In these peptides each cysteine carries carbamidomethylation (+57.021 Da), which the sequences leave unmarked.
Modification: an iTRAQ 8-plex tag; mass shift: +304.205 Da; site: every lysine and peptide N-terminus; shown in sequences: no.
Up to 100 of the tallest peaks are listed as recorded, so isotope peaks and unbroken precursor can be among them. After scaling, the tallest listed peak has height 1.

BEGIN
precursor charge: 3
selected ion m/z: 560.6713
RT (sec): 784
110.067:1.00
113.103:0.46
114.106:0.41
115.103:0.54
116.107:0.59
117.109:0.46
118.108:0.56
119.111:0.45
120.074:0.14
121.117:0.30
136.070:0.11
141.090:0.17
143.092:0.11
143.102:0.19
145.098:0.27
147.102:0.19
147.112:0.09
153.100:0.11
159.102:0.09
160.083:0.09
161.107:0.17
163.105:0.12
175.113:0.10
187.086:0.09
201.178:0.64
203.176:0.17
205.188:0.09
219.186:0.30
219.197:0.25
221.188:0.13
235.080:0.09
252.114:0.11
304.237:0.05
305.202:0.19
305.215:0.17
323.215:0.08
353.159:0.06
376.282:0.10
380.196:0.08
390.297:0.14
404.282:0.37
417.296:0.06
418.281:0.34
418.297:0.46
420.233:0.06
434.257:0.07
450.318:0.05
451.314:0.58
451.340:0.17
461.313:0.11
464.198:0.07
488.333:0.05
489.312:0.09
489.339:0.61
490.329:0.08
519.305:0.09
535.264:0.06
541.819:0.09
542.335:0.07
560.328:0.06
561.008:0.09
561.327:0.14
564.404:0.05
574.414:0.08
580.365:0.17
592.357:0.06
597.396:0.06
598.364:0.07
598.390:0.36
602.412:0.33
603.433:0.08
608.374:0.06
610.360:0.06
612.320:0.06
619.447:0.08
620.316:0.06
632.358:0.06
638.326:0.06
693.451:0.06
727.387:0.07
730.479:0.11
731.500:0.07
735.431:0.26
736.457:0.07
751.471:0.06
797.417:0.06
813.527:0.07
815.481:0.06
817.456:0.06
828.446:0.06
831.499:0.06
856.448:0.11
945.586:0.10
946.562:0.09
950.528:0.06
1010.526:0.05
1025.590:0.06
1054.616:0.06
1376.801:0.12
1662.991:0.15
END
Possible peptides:
1. IALQTNHFK - high, 99%
Calculated mass: 1678.9980 Da
Error: -3.5 ppm
Intensity explained: 42%
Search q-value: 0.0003
Interpreted peaks: 489.339 = b2, 116.107 = tag reporter, 451.314 = y1, 118.108 = tag reporter, 115.103 = tag reporter, 113.103 = tag reporter, 117.109 = tag reporter, 418.297 = b1, 119.111 = tag reporter, 114.106 = tag reporter, 598.390 = y2, 602.412 = b3, 121.117 = tag reporter, 305.215 = whole tag, 390.297 = a1, 730.479 = b4, 945.586 = b6, 541.819 = b7^2+, 574.414 = a3, 813.527 = b5-H2O, 950.528 = y5, 353.159 = int. TNH

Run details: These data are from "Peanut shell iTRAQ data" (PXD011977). This sample is of Arachis hypogaea origin. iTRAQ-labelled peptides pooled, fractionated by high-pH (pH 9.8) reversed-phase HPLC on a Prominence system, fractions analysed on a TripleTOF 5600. Recorded for this sample: run type: fraction series; material: shell; extract: high-pH reversed-phase peptide fraction; itraq channels: mixed treatment conditions. The protein sample was treated with trypsin for digestion. Measured on TripleTOF 5600.